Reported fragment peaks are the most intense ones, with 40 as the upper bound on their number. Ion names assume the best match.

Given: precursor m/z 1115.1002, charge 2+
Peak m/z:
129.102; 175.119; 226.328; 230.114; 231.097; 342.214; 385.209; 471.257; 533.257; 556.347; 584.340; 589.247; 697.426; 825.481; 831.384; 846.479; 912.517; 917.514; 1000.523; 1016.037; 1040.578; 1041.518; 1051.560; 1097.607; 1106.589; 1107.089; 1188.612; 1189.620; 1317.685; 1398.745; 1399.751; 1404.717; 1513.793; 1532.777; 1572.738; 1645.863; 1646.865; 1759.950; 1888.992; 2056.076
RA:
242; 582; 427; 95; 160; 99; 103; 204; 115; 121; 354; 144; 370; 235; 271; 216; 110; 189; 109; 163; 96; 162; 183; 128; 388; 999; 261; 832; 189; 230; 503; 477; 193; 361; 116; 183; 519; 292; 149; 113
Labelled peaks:
175.12 y1 +R
846.48 y8
917.51 y9 +A
1189.62 y12 +GSQ
1317.69 y13 +Q
1404.72 y14 +S
1532.78 y15 +Q
1645.86 y16 +L
342.21 b4
471.26 b5 +E
584.34 b6 +L
697.43 b7 +L
825.48 b8 +Q
912.52 b9 +S
1040.58 b10 +Q
1097.61 b11 +G
556.35 a6
1106.59 precursor-NH3++
230.11 internal QT
385.21 internal AAEL
1107.09 precursor-NH3++ M+1
Best candidate: KAAAELLQSQGSQAGGSQTLKR
Assignment confidence: 99%
Modifications: none
Molecular formula: C92H161N31O33
Calculated monoisotopic mass: 2228.1873 Da
Precursor mass error: -0.7 ppm
Share of listed intensity explained: 59%
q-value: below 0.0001
Protein match: Septin (Septin6, A0A8I6AA08)
Observed mass: 2228.186 Da
Residues whose order the peaks leave open: K1-A4, S12-Q13, G15-K21

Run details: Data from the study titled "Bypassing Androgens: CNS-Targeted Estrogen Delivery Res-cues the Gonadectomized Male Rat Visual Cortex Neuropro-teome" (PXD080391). The sample was obtained from Rattus norvegicus. The sample: strain: Brown Norway; material: visual cortex. Enzyme: trypsin. Instrument of acquisition: Orbitrap Exploris 480.